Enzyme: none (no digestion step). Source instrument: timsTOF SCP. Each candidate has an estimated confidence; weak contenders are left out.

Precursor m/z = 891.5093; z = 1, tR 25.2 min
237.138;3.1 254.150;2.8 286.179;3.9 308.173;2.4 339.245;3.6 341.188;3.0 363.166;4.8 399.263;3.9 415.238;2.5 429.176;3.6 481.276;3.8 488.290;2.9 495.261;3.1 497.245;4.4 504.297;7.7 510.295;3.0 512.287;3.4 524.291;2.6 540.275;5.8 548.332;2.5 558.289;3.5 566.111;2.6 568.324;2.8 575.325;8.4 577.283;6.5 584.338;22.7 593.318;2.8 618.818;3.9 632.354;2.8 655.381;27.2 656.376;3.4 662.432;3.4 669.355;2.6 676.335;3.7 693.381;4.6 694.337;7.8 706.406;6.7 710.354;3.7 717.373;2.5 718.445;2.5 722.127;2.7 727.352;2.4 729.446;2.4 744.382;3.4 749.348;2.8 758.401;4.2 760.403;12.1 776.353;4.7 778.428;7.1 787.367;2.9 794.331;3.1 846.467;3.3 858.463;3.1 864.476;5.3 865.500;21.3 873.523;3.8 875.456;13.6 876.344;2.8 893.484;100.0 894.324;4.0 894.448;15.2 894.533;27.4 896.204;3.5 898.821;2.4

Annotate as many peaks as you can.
{"584.34": "y(6)", "655.38": "y(7) +A", "237.14": "b(2) +HV", "308.17": "b(3) +A", "504.30": "b(5) +PV", "575.33": "b(6) +A", "632.35": "b(7) +G", "760.40": "b(8) +Q", "873.52": "precursor-H2O", "656.38": "y(7) iso1"}

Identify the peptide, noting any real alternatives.
HVAPVAGQL
Certainty: 98%

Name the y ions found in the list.
y6 and y7.

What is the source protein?
Solute carrier family 52, riboflavin transporter, member 1 (SLC52A1, Q9NWF4), residues 101 to 109; number of other genes with the same peptide: 1.

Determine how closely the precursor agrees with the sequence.
The mass error is +5.2 ppm, as the calculated m/z is 891.5047.

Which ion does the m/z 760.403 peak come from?
m/z 760.403 is labelled b(8), which refers to the first 8 residues (HVAPVAGQ), charge 1+.